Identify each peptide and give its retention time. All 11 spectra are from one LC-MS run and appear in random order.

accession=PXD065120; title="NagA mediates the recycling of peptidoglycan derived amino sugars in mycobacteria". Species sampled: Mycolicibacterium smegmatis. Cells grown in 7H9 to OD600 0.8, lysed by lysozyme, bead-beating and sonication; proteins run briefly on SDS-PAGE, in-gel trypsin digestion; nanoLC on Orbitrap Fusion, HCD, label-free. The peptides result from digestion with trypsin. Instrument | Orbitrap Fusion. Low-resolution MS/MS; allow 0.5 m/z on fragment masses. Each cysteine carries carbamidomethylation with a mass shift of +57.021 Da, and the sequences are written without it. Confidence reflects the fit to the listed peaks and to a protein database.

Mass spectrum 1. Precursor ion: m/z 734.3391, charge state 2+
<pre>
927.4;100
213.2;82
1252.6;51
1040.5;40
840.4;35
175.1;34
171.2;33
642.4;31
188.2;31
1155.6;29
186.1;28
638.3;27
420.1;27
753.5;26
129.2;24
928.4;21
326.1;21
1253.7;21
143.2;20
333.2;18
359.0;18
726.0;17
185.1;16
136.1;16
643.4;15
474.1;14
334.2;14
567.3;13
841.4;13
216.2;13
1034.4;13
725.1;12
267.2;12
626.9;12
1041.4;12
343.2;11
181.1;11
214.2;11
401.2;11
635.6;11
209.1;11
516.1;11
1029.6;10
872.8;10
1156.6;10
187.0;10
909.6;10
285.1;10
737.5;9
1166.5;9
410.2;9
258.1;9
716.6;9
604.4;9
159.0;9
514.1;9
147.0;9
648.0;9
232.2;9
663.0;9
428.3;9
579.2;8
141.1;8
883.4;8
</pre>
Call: NTPDISSDAFSTGR
Certainty: near certain, 99%
Alternative assignments: none in contention
What each peak is: y(1) at 175.1, a(2) at 188.2, b(2) at 216.2, y(2) at 232.2, a(3) at 285.1, y(3) at 333.2, b(4)-H2O at 410.2, y(4) at 420.1, b(4) at 428.3, y(5) at 567.3, y(12)^2 at 626.9, y(6) at 638.3, y(7) at 753.5, y(8) at 840.4, y(8)+i at 841.4, b(9)-H2O at 883.4, y(9) at 927.4, y(9)+i at 928.4, y(10) at 1040.5, y(10)+i at 1041.4, y(11) at 1155.6, y(11)+i at 1156.6, y(12) at 1252.6, y(12)+i at 1253.7
Recorded at 46.7 min

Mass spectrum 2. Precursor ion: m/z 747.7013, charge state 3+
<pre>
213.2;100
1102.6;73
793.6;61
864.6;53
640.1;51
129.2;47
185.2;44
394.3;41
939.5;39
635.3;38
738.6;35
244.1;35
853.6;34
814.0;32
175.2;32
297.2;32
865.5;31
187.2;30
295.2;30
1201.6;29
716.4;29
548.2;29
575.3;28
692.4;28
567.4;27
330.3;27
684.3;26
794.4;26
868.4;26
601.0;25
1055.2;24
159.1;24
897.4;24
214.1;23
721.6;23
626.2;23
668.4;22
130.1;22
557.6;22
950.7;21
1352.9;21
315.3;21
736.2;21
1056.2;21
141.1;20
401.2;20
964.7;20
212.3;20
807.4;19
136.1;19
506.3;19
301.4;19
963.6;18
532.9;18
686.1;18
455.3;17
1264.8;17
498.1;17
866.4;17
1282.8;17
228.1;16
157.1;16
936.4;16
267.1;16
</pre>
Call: ADGVATTHHSGDEVATGYALLR
Certainty: near certain, 99%
Alternative assignments: none in contention
What each peak is: imm(Y) at 136.1, y(1)-H2O at 157.1, a(2) at 159.1, y(1) at 175.2, b(2) at 187.2, b(3) at 244.1, a(4) at 315.3, y(3) at 401.2, y(4)-NH3 at 455.3, b(12)^2 at 575.3, y(5) at 635.3, b(13)^2 at 640.1, y(20)^3 at 686.1, y(6) at 692.4, y(7) at 793.6, y(7)+i at 794.4, y(8) at 864.6, y(8)+i at 865.5, y(9) at 963.6, y(12) at 1264.8
Recorded at 43.3 min

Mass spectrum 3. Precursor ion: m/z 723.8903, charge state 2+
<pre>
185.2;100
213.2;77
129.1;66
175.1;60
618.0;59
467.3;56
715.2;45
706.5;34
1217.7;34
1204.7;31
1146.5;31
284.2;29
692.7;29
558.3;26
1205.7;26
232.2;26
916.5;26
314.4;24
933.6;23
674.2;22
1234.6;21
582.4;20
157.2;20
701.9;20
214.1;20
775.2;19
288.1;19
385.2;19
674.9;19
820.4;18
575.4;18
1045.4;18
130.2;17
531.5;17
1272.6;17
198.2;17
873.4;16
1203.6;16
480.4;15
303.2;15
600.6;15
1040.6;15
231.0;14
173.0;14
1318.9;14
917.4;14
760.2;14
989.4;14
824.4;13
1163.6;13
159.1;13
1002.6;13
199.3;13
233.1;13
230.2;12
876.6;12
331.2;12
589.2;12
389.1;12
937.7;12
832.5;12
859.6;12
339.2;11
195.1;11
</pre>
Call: VLATEGTAEMLRR
Certainty: near certain, 99%
Alternative assignments: none in contention
What each peak is: y(1) at 175.1, a(2) at 185.2, b(2)-H2O at 195.1, b(2) at 213.2, b(3) at 284.2, y(2) at 331.2, b(4) at 385.2, y(8)^2 at 467.3, y(4)-NH3 at 558.3, y(4) at 575.4, y(10)^2 at 582.4, y(11)^2 at 618.0, y(12)^2 at 674.2, precursor-H2O^2 at 715.2, y(7) at 876.6, y(8)-NH3 at 916.5, y(8)-NH3+i at 917.4, y(8) at 933.6, y(10)-NH3 at 1146.5, y(10) at 1163.6, y(11) at 1234.6, b(12) at 1272.6
Recorded at 37.4 min

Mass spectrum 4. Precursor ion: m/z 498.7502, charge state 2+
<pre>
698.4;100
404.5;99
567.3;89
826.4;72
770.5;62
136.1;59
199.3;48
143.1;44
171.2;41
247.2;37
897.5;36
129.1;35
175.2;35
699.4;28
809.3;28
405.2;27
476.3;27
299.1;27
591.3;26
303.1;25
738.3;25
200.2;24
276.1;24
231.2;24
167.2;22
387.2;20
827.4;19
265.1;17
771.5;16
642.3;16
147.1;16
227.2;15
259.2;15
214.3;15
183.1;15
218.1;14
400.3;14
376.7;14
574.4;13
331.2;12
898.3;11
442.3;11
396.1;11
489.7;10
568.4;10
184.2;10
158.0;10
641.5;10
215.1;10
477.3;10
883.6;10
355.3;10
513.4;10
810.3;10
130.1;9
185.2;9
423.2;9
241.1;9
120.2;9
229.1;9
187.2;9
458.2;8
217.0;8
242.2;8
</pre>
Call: VAQMYTGAR
Certainty: near certain, 99%
Alternative assignments: none in contention
What each peak is: imm(Y) at 136.1, a(2) at 143.1, b(2) at 171.2, y(1) at 175.2, y(2)-NH3 at 229.1, b(3) at 299.1, y(3) at 303.1, y(4)-NH3 at 387.2, precursor-H2O^2 at 489.7, y(5) at 567.3, y(5)+i at 568.4, y(6) at 698.4, y(6)+i at 699.4, y(7) at 826.4, y(7)+i at 827.4, y(8) at 897.5, y(8)+i at 898.3
Recorded at 25.5 min

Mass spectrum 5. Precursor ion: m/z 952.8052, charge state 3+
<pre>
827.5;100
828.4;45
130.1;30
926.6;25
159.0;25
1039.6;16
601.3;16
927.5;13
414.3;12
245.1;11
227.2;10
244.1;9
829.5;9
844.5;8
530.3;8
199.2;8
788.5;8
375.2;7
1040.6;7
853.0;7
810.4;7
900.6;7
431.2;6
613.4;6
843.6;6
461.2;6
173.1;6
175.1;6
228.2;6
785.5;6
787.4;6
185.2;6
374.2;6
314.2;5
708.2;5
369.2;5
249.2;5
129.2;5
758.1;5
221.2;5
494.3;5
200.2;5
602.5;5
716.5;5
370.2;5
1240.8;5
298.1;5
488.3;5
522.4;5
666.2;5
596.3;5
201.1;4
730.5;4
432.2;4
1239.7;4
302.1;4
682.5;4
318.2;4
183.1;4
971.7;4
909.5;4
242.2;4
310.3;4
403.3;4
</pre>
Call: LRVEDTQEDTDEWSLLVPEAGAVGAR
Certainty: near certain, 99%
Alternative assignments: none in contention
What each peak is: imm(W) at 159.0, y(1) at 175.1, b(3)^2 at 185.2, a(2) at 242.2, y(9)^2 at 414.3, y(6) at 530.3, b(5)-NH3 at 596.3, y(7) at 601.3, y(7)+i at 602.5, b(5) at 613.4, y(8) at 730.5, y(9)-NH3 at 810.4, y(9) at 827.5, y(9)+i at 828.4, b(14)^2 at 853.0, y(10) at 926.6, y(10)+i at 927.5, y(11) at 1039.6, y(11)+i at 1040.6, y(13) at 1239.7
Recorded at 92.1 min

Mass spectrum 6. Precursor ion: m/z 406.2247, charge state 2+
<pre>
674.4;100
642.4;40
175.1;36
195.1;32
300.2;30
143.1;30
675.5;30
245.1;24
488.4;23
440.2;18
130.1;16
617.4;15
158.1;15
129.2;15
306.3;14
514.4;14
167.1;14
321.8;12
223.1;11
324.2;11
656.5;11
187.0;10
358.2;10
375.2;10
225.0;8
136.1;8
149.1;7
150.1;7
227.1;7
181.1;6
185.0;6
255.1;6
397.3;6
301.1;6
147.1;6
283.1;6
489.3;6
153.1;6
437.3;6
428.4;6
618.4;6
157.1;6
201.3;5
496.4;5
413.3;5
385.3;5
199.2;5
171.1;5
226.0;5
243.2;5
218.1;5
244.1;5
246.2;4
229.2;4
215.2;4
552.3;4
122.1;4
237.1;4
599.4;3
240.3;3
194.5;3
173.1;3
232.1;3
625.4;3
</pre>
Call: HGELLSR
Certainty: near certain, 99%
Alternative assignments: none in contention
What each peak is: y(1)-H2O at 157.1, y(1)-NH3 at 158.1, a(2) at 167.1, y(1) at 175.1, b(2) at 195.1, y(2)-NH3 or y(4)^2 at 245.1, y(5)-H2O^2 at 300.2, b(3)-H2O at 306.3, b(3) at 324.2, y(3)-NH3 at 358.2, y(3) at 375.2, b(4) at 437.3, y(4) at 488.4, y(4)+i at 489.3, y(5)-H2O at 599.4, y(5) at 617.4, y(5)+i at 618.4, y(6) at 674.4, y(6)+i at 675.5
Recorded at 22.1 min

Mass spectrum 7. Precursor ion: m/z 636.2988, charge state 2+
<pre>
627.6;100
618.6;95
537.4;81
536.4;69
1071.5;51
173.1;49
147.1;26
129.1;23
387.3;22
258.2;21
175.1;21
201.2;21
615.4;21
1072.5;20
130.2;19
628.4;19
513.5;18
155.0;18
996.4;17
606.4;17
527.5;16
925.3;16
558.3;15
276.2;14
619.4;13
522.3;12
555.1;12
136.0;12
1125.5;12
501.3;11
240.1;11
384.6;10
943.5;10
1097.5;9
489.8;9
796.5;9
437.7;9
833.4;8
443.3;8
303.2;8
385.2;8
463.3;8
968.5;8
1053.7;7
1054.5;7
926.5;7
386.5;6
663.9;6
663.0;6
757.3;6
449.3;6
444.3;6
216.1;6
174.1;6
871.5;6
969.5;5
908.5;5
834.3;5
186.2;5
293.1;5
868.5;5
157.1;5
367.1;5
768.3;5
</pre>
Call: AEPSREYYEK
Certainty: near certain, 99%
Alternative assignments: none in contention
What each peak is: y(1)-H2O at 129.1, imm(Y) at 136.0, y(1) at 147.1, a(2) at 173.1, b(2) at 201.2, y(2)-H2O at 258.2, y(2) at 276.2, b(4)-H2O at 367.1, b(4) at 385.2, y(8)^2 at 536.4, precursor-H2O^2 at 627.6, b(7) at 833.4, b(7)+i at 834.3, a(8) at 968.5, b(8) at 996.4, y(8) at 1071.5, y(8)+i at 1072.5, a(9) at 1097.5, b(9) at 1125.5
Recorded at 21.1 min

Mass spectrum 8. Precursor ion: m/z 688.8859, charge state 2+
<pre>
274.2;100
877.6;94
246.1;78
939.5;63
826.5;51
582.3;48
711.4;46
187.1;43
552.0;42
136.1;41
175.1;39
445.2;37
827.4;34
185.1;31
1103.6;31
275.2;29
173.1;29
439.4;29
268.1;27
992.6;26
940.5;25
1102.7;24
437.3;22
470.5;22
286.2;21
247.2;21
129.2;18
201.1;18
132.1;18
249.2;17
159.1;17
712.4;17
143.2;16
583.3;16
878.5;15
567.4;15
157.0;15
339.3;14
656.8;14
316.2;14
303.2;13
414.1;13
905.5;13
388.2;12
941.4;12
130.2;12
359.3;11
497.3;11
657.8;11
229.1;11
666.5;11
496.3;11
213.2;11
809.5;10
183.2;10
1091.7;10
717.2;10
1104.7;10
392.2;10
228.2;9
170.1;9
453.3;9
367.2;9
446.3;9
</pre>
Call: LATVDPNVAHALR
Certainty: near certain, 98%
Alternative assignments: none in contention
What each peak is: y(1)-H2O or a(2) at 157.0, y(1) at 175.1, b(2) at 185.1, b(3)-H2O at 268.1, b(3) at 286.2, y(3) at 359.3, b(4)-H2O at 367.2, y(8)^2 at 439.4, y(4) at 496.3, y(5) at 567.4, y(6) at 666.5, b(7) at 711.4, b(7)+i at 712.4, y(8) at 877.6, y(8)+i at 878.5, y(9) at 992.6, y(10) at 1091.7
Recorded at 41.1 min

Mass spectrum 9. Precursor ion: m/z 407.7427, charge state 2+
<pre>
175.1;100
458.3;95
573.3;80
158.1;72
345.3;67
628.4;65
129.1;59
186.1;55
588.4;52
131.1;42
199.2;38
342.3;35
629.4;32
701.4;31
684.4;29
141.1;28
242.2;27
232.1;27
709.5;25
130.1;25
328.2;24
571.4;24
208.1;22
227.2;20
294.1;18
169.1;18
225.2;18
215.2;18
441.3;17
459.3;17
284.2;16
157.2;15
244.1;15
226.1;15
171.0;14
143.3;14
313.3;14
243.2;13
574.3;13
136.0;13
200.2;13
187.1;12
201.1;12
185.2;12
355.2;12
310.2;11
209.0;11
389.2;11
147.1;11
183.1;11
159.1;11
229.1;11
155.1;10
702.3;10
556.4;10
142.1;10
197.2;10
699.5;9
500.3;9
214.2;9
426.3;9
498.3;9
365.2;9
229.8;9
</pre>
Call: LQDLIGR
Certainty: near certain, 99%
Alternative assignments: none in contention
What each peak is: y(1) at 175.1, a(2) or y(2)-H2O at 214.2, b(2)-NH3 at 225.2, y(2) at 232.1, b(2) at 242.2, y(3)-NH3 at 328.2, y(3) at 345.3, y(4)-NH3 at 441.3, y(4) at 458.3, y(4)+i at 459.3, y(5) at 573.3, y(5)+i at 574.3, y(6)-NH3 at 684.4, y(6) at 701.4, y(6)+i at 702.3
Recorded at 37.0 min

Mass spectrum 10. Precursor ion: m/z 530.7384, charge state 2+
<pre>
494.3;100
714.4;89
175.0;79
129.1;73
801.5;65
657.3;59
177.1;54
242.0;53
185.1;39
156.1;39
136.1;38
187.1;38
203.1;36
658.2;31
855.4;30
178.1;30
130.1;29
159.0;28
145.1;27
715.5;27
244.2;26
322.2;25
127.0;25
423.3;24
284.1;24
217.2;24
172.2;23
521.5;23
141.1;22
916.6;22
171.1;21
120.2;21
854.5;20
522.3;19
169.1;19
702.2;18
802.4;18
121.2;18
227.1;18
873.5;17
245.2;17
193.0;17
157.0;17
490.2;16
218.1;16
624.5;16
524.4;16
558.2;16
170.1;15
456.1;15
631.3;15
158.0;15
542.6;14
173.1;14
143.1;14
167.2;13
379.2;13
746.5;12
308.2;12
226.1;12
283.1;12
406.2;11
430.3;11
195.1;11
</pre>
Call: GSDSGYATFR
Certainty: near certain, 99%
Alternative assignments: none in contention
What each peak is: imm(F) at 120.2, b(2)-H2O at 127.0, imm(Y) at 136.1, b(2) at 145.1, y(1) at 175.0, b(3)-H2O at 242.0, y(2) at 322.2, y(3)-NH3 at 406.2, y(3) at 423.3, y(4) at 494.3, y(5) at 657.3, y(5)+i at 658.2, y(6) at 714.4, y(6)+i at 715.5, y(7) at 801.5, y(7)+i at 802.4, y(8) at 916.6
Recorded at 30.7 min

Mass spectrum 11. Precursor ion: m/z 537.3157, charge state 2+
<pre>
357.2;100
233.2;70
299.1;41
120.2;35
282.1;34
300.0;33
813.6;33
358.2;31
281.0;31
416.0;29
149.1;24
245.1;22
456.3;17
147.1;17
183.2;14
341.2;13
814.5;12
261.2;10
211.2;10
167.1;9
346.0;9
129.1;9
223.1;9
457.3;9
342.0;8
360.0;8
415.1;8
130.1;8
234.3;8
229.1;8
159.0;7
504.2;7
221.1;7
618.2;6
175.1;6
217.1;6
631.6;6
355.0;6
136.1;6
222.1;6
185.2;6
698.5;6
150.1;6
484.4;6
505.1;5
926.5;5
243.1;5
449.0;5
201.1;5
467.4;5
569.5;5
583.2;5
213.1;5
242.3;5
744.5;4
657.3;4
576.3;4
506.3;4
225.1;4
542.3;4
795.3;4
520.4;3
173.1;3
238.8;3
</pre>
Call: FLDEIVPLK
Certainty: near certain, 99%
Alternative assignments: none in contention
What each peak is: y(1)-H2O at 129.1, y(1) at 147.1, a(2) at 233.2, b(2) at 261.2, y(3) at 357.2, y(3)+i at 358.2, y(4) at 456.3, y(5) at 569.5, b(5) at 618.2, y(6) at 698.5, y(7) at 813.6, y(8) at 926.5
Recorded at 80.5 min